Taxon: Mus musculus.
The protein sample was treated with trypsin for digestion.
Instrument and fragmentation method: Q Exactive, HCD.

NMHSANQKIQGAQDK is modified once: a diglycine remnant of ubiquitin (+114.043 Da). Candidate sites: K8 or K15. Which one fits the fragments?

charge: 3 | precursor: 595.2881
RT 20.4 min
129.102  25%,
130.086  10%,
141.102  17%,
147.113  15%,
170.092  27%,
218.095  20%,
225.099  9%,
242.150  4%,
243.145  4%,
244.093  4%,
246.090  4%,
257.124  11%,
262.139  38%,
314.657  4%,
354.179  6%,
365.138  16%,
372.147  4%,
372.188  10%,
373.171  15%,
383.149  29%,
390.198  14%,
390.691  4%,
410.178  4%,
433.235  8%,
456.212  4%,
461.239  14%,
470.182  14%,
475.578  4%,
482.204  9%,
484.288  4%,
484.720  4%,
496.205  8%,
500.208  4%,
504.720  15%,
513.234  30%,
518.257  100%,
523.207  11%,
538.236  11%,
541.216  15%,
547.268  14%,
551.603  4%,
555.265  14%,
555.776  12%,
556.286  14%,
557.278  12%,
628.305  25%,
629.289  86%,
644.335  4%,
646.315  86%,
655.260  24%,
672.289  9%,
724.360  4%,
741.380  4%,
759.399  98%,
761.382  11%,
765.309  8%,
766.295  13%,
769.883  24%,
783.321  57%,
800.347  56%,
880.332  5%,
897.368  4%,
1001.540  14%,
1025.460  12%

The modification resides on K8; written in full, NMHSANQK(+114.04)IQGAQDK. Modification at K8 explains y5 at 518.257, y6 at 646.315 and y7 at 759.399; modification at K15 does not.

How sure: 0.99
Annotation: {"y1-H2O": 129.102, "y1-NH3": 130.086, "y1": 147.113, "a2": 218.095, "internal-HS": 225.099, "internal-IQ": 242.150, "internal-QD": 244.093, "b2": 246.090, "internal-QGA": 257.124, "y2": 262.139, "y6-H2O^2+": 314.657, "b3-H2O": 365.138, "y3-H2O": 372.188, "y3-NH3": 373.171, "b3": 383.149, "y3": 390.198, "internal-HSAN": 410.178, "y4": 461.239, "b4": 470.182, "internal-QK(+114.04)I": 484.288, "b8-NH3^2+": 504.720, "b8^2+": 513.234, "y5": 518.257, "b5-H2O": 523.207, "b5": 541.216, "internal-ANQK(+114.04)": 556.286, "y14^3+": 557.278, "y6-H2O": 628.305, "y6-NH3": 629.289, "y6": 646.315, "b6": 655.260, "y7": 759.399, "y13-NH3^2+": 761.382, "b7-H2O": 765.309, "b7-NH3": 766.295, "y13^2+": 769.883, "b7": 783.321, "y8": 1001.540, "b8": 1025.460}